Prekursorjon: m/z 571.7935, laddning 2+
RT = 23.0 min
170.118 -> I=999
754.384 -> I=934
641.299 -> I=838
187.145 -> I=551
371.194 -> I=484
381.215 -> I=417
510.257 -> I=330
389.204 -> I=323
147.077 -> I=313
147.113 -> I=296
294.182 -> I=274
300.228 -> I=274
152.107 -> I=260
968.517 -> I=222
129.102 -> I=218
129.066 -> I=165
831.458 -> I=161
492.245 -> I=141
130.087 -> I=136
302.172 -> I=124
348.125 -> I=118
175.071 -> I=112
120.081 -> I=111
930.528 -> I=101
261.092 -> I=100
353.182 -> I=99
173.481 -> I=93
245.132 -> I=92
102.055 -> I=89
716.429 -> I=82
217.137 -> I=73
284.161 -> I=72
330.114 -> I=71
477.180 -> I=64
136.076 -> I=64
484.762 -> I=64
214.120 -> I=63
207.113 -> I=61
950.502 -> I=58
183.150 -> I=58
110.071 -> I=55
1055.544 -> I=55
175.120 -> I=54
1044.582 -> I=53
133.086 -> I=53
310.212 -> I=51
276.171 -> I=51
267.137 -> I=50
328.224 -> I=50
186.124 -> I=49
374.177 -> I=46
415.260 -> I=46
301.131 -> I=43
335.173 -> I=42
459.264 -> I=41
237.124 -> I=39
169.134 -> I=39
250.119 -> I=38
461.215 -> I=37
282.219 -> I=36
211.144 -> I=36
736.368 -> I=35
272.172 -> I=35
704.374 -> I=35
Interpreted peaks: 754.384 is y(6) | 641.299 is y(5) | 371.194 is b(3)-18 | 381.215 is y(3) | 510.257 is y(4) | 389.204 is b(3) | 147.077 is a(2) | 147.113 is y(1) | 294.182 is y(2) | 300.228 is int. K[+86.0368]I-28 | 968.517 is y(7) | 129.102 is y(1)-18 | 492.245 is y(4)-18 | 130.087 is y(1)-17 | 302.172 is int. SK[+86.0368] | 348.125 is int. MES | 175.071 is b(2) | 120.081 is imm. F | 261.092 is int. ME | 245.132 is int. IM | 102.055 is imm. E | 217.137 is int. IM-28 | 284.161 is int. SK[+86.0368]-18 | 330.114 is int. MES-18 | 484.762 is y(7)(2+) | 950.502 is y(7)-18 | 1055.544 is y(8) | 276.171 is y(2)-18 | 328.224 is int. K[+86.0368]I | 374.177 is int. IME | 415.260 is int. SK[+86.0368]I | 459.264 is int. K[+86.0368]IM | 736.368 is y(6)-18
What it could be:
1) SSK[+86.0368]IMESFK - probable, 90%
Modified residues: hydroxyisobutyrylation on K3
Elemental formula: C50H83N11O17S
Mass error: +3.1 ppm
Matched intensity: 65%
Bonds covered: 8 of 8
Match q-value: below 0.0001
Measured neutral mass: 1141.572 Da
Residues whose order the peaks leave open: none

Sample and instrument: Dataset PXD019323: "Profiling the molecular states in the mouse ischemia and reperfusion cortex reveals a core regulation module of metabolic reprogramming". Organism of origin: Mus musculus. The peptides come from proteins digested with trypsin. Instrument and fragmentation method: Q Exactive Plus, HCD.